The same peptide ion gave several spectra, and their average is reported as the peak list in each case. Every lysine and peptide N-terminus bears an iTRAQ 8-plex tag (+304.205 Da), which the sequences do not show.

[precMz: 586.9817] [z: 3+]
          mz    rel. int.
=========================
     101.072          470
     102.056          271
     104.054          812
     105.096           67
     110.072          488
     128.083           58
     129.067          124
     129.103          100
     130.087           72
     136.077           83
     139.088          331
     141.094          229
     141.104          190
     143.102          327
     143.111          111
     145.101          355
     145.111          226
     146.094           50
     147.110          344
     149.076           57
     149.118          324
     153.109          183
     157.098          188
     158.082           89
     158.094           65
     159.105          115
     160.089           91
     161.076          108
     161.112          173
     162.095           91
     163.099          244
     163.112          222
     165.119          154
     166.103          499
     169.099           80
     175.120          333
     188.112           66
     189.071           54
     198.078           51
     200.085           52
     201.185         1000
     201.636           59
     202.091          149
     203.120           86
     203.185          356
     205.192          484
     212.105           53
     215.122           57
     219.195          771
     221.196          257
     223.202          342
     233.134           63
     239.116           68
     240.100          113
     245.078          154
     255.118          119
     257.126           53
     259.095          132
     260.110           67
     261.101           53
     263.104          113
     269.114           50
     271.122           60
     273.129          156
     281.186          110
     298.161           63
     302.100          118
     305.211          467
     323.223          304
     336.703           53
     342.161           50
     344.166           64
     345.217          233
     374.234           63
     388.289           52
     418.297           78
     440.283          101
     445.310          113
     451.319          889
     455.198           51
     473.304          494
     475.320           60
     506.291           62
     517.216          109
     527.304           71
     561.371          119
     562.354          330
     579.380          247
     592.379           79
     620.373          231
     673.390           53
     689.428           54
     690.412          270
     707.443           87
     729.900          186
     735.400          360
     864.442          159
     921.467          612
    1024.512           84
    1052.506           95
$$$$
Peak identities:
451.319 y1 +K
579.380 y2 +Q
707.443 y3 +Q
473.304 b2 +PA
620.373 b3 +F
735.400 b4 +D
864.442 b5 +E
921.467 b6 +G
1052.506 b7 +M
561.371 y2-H2O
562.354 y2-NH3
689.428 y3-H2O
690.412 y3-NH3
445.310 a2
592.379 a3
1024.512 a7
302.100 int. DEG
101.072 imm. Q
102.056 imm. E
104.054 imm. M
305.211 whole tag
Match: PAFDEGMQQK
Estimated probability: 99%
Lower-ranked matches: none
Modifications: only the fixed ones; Chemical formula: C63[13C]14H123N19[15N]2O23S; Taxon: Escherichia coli

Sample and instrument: Source organism: Escherichia coli. Fragmentation type: HCD.